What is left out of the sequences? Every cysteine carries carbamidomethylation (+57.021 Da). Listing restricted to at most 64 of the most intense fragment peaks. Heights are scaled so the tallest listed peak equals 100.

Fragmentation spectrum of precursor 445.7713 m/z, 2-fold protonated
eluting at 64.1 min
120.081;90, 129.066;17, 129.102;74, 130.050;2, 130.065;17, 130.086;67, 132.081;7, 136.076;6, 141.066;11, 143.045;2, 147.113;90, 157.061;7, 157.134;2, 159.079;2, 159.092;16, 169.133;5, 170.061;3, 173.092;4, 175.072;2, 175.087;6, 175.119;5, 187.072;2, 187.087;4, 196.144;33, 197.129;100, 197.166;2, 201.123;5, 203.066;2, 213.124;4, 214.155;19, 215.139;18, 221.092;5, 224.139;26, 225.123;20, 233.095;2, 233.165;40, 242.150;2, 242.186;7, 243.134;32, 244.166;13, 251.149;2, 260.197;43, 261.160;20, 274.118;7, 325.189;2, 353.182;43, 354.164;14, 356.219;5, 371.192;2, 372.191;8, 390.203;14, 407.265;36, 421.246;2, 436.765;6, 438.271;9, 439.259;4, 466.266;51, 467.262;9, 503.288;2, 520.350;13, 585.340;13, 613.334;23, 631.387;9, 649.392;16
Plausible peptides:
1. QLEIFIK, 99%
Chemical formula: C43H71N9O11
Calculated monoisotopic mass: 889.5273 Da
Observed mass: 889.528 Da
Order not fixed by the main ion series: Q1-L2
Fragment ions:
ion	m/z
immonium F	120.081
y1-H2O	129.102
y1-NH3	130.086
y1	147.113
a2	214.155
internal LE-CO	215.139
b2-H2O	224.139
b2-NH3	225.123
internal IF-CO	233.165
b2	242.150
y2-H2O	242.186
internal LE	243.134
y2	260.197
internal IF	261.160
b3-H2O	353.182
b3-NH3	354.164
internal LEI	356.219
b3	371.192
internal EIF-H2O	372.191
internal EIF	390.203
y3	407.265
precursor-H2O^2+	436.765
b4-H2O	466.266
internal LEIF	503.288
y4	520.350
b5-H2O	613.334
y5-H2O	631.387
y5	649.392

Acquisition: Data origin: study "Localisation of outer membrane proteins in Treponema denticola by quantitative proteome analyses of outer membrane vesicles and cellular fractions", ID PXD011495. The material is from Treponema denticola ATCC 35405. Sample details: strain: ATCC 35405. Enzyme used for proteolysis: trypsin. Instrument for these spectra: Q Exactive.